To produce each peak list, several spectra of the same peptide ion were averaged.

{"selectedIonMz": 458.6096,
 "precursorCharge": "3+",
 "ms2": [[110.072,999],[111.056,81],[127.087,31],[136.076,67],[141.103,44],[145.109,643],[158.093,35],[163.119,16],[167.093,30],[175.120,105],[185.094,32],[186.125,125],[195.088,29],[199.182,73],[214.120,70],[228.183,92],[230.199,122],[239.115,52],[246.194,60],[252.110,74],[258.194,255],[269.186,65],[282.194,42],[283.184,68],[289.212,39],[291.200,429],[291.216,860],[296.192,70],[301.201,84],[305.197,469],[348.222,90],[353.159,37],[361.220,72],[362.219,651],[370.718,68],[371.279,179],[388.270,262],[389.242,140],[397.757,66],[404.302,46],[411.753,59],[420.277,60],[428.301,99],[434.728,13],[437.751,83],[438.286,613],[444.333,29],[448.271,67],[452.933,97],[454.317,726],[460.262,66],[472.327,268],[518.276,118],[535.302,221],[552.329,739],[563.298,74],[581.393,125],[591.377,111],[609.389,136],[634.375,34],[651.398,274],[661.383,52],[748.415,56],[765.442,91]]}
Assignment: [+144.1021]-IITHNVNFK[+144.1021], very high, 99%
PTMs: an iTRAQ 4-plex tag on the N-terminus and an iTRAQ 4-plex tag on K9; Elemental formula: C58[13C]6H104N16[15N]2O15; Order not shown by the fragments: none
Fragment matches:
immonium H 110.072
cleaved tag 145.109
internal NV-CO 186.125
internal NV 214.120
a1 230.199
internal TH 239.115
internal HN 252.110
b1 258.194
y1 291.216
b4-H2O²⁺ 296.192
b4²⁺ 305.197
internal THN 353.159
b5²⁺ 362.219
b2 371.279
b6²⁺ 411.753
y2-H2O 420.277
y2 438.286
a3 444.333
parent-NH3³⁺ 452.933
b3-H2O 454.317
b7-NH3²⁺ 460.262
b3 472.327
y3-NH3 535.302
y3 552.329
a4 581.393
b4-H2O 591.377
b4 609.389
y4-NH3 634.375
y4 651.398
y5-NH3 748.415
y5 765.442

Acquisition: Sample source (organism): Plasmodium falciparum. Fragmentation method: HCD.